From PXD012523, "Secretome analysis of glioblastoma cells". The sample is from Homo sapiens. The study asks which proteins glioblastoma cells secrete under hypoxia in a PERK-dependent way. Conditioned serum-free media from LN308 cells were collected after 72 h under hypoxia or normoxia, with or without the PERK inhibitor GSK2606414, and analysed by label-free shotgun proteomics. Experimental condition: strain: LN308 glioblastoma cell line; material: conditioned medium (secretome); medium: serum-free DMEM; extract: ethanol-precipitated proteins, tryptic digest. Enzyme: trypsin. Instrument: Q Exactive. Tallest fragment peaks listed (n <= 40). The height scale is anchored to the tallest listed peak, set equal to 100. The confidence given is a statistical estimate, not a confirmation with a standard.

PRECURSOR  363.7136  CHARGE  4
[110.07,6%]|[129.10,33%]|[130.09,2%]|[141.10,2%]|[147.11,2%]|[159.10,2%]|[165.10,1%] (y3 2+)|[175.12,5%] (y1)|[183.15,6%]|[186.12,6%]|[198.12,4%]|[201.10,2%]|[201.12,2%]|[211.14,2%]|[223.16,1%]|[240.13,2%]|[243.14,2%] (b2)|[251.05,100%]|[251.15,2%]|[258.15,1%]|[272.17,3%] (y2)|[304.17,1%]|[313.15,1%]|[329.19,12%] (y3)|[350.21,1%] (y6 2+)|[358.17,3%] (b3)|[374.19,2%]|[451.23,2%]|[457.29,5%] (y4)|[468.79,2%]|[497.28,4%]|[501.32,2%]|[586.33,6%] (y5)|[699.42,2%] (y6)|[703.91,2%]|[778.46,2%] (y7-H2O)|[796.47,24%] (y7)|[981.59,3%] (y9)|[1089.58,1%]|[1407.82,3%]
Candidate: (+57.02)-GKDIGKPIEKGPR (0.70)
Neutral mass: 1450.825 Da